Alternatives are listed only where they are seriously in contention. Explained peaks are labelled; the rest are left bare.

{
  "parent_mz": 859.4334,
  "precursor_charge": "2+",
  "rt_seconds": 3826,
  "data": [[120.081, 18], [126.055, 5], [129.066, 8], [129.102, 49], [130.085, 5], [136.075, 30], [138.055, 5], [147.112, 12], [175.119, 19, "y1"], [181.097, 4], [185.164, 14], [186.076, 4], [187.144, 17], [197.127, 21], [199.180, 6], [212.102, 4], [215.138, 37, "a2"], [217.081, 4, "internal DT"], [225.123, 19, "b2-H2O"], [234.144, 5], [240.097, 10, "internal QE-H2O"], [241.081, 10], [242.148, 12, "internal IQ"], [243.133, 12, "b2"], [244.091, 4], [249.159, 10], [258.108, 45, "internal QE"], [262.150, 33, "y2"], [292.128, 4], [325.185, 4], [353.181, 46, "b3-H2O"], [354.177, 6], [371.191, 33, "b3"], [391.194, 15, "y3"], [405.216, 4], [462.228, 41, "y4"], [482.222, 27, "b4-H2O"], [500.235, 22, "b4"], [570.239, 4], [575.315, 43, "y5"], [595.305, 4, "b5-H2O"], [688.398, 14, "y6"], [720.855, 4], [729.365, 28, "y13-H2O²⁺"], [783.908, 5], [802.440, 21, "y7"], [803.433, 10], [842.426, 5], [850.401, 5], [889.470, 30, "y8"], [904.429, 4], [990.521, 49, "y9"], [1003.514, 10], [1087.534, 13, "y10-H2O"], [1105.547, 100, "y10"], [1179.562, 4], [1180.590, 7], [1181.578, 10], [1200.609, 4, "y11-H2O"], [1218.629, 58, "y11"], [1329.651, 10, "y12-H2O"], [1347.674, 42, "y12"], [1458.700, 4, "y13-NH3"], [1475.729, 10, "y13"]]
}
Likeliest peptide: EIQELDTSNIIAESR, 99%
Elemental formula: C71H120N20O29; Theoretical neutral mass: 1716.8530 Da; Intensity explained: 72%; Protein: Histone chaperone domain-containing protein (100679697, A0A7M7IXE8); Protein positions: 468-482; Organism: Nasonia vitripennis; Measured neutral mass: 1716.852 Da; Order not fixed by the main ion series: E1-I2

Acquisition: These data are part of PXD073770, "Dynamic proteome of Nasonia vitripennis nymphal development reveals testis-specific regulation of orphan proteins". The origin of the sample is Nasonia vitripennis. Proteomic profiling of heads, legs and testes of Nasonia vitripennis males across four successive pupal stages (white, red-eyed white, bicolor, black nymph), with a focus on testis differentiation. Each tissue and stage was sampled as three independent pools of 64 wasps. enzyme=trypsin. Data acquired on Q Exactive HF.